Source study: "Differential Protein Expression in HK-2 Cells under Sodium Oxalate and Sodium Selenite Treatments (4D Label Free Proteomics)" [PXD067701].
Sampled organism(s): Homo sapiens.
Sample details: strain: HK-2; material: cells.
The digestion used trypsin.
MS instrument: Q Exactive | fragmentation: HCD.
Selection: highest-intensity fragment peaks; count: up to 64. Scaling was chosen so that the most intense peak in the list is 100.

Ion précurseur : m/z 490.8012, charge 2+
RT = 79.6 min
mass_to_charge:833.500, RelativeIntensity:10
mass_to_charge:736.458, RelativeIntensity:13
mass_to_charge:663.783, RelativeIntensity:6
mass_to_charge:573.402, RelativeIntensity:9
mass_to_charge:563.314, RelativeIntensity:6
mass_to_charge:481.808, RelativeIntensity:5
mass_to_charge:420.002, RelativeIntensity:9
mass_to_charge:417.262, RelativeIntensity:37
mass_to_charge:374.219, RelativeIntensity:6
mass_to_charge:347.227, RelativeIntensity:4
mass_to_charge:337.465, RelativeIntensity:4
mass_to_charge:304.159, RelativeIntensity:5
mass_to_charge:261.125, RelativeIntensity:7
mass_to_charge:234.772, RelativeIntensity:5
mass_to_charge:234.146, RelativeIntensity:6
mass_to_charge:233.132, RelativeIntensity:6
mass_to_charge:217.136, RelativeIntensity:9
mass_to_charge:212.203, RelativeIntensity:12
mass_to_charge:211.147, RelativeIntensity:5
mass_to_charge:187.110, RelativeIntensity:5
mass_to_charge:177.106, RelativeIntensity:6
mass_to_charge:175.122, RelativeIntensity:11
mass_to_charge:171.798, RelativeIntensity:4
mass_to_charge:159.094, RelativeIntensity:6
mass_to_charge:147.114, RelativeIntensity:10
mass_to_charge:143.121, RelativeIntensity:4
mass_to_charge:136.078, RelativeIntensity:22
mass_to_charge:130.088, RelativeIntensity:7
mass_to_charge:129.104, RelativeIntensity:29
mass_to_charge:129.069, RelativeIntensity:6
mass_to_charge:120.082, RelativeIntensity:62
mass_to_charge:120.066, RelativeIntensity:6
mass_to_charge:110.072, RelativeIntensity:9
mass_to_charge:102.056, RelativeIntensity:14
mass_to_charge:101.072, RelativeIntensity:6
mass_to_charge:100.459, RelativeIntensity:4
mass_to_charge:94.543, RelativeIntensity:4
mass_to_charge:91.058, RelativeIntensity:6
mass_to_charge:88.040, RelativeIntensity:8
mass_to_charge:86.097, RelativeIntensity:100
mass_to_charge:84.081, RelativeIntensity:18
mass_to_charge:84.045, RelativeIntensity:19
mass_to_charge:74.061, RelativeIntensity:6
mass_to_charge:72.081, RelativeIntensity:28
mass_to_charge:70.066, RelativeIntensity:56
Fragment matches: 70.066: imm. P, 84.081: imm. K-NH3, 86.097: imm. L/I, 120.082: imm. F, 129.104: y1-H2O, 130.088: y1-NH3, 136.078: imm. Y, 147.114: y1, 217.136: a2, 234.146: y2, 261.125: internal-PY, 347.227: y3, 417.262: y7 2+, 573.402: y5, 736.458: y6, 833.500: y7
Shortlist: {"FPYLLISK": 0.99}
PTMs: none | Elemental formula: C50H77N9O11 | Backbone bonds with an ion: 6 of 7 | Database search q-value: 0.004 | Protein's organism: Homo sapiens | Observed mass: 979.588 Da | Specificity: one end was not made by the enzyme | Order not shown by the fragments: none